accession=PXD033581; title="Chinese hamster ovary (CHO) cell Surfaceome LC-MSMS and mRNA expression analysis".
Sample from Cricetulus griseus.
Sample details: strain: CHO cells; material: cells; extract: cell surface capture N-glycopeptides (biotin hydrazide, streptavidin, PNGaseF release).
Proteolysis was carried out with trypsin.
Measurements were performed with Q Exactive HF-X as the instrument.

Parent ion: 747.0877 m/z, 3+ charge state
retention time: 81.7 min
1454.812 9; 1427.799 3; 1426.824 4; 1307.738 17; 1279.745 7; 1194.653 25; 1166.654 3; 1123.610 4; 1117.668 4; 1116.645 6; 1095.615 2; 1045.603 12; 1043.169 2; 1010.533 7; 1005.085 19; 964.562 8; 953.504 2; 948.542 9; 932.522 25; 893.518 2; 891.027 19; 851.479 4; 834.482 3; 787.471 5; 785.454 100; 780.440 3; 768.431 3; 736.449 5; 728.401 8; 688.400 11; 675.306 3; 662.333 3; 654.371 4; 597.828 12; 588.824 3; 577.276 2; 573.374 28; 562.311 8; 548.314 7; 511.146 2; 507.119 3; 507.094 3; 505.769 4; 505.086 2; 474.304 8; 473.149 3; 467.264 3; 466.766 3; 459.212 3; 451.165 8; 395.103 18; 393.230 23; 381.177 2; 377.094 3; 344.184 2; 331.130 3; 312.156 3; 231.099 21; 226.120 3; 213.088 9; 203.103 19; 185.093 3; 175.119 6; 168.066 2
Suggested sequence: TELDLRPQGLALFPN(+0.98)VSVIR
Match probability: 99%
Lower-ranked matches: none found
Calculated mass: 2238.2372 Da
Explained intensity: 81%
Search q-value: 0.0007
Order not fixed by the main ion series: T1-E2, P7-Q8, S17-I19
Explained peaks: y1 (175.119), a2 (203.103), b2-H2O (213.088), internal-PQ (226.120), b2 (231.099), internal-PN(+0.98)V (312.156), b3 (344.184), y7++ (393.230), b4 (459.212), y8++ (466.766), internal-PQGLA (467.264), y4 (474.304), b9++ (505.769), b10++ (562.311), y5 (573.374), b11-H2O++ (588.824), b11++ (597.828), b12++ (654.371), y6 (688.400), b6 (728.401), y7-NH3 (768.431), y7 (785.454), y15++ (834.482), y16++ (891.027), y8 (932.522), y17++ (948.542), b8 (953.504), y18++ (1005.085), b9 (1010.533), y9 (1045.603), a10 (1095.615), y10 (1116.645), b10 (1123.610), a11 (1166.654), b11 (1194.653), a12 (1279.745), b12 (1307.738), b13 (1454.812)